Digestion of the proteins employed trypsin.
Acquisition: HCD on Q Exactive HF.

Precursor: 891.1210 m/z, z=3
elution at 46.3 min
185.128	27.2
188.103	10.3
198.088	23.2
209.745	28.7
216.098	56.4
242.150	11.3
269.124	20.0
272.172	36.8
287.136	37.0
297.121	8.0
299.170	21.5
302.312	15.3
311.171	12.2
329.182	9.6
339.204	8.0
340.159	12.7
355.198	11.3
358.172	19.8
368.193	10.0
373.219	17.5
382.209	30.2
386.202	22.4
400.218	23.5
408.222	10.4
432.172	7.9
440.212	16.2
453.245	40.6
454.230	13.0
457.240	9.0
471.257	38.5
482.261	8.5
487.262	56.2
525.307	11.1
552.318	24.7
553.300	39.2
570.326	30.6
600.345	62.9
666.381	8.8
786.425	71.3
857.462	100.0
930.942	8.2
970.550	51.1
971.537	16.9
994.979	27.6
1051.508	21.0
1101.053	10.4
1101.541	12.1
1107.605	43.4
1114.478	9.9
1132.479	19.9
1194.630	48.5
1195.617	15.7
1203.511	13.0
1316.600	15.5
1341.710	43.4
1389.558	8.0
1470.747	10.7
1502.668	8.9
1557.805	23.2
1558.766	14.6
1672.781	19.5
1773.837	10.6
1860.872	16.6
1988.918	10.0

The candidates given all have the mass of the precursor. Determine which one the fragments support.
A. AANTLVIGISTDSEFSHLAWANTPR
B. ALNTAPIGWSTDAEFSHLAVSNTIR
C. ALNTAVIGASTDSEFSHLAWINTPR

Chosen: C (ALNTAVIGASTDSEFSHLAWINTPR). Matched ions (b and y): 10 for A, 5 for B and 25 for C.

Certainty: secure, 99%
Matched peaks: 272.172 is y2, 373.219 is y3, 487.262 is y4, 600.345 is y5, 786.425 is y6, 857.462 is y7, 970.550 is y8, 1107.605 is y9, 1194.630 is y10, 1341.710 is y11, 1470.747 is y12, 1557.805 is y13, 1672.781 is y14, 1773.837 is y15, 1860.872 is y16, 930.942 is y16++, 1988.918 is y18, 994.979 is y18++, 1051.508 is y19++, 1101.053 is y20++, 185.128 is b2, 299.170 is b3, 400.218 is b4, 471.257 is b5, 570.326 is b6, 382.209 is b4-H2O, 453.245 is b5-H2O, 454.230 is b5-NH3, 552.318 is b6-H2O, 553.300 is b6-NH3, 666.381 is b7-NH3, 188.103 is internal NT-CO, 198.088 is internal NT-H2O, 216.098 is internal NT, 242.150 is internal IGA, 269.124 is internal NTA-H2O, 287.136 is internal NTA, 311.171 is internal LNT-H2O, 329.182 is internal LNT, 386.202 is internal NTAV